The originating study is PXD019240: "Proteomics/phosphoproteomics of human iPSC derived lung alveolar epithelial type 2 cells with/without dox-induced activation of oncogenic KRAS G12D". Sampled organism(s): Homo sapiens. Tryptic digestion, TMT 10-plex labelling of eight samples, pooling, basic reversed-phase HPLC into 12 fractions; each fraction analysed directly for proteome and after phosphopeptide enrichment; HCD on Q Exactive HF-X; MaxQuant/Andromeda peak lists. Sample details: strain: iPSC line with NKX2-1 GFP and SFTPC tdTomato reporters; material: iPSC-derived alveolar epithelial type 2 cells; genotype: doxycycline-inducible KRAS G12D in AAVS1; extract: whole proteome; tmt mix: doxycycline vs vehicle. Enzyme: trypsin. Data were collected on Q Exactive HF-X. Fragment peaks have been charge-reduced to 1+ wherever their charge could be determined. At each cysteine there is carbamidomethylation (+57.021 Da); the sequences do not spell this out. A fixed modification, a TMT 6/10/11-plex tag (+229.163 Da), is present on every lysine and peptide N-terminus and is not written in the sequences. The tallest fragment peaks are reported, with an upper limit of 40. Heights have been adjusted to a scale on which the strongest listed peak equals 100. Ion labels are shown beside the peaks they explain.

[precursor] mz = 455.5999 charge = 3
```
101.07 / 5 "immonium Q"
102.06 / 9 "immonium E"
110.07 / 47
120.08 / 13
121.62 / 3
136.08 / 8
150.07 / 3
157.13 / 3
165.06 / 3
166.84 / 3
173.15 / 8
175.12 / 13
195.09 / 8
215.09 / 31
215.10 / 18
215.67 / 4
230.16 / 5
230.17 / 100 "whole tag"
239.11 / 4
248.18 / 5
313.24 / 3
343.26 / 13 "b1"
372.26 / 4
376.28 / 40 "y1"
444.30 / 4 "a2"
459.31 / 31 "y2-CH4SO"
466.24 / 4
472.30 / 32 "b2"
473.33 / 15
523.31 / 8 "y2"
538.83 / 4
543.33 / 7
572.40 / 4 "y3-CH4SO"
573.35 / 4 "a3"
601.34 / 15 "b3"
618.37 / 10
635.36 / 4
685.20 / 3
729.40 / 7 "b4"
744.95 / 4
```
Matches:
* LEEQLM(ox)K (0.99)
Mods: oxidation on M6
Theoretical neutral mass: 1363.7787 Da
Share of listed intensity explained: 53%
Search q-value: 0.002
From protein: DNA topoisomerase 1 (TOP1, P11387)
Taxon: Homo sapiens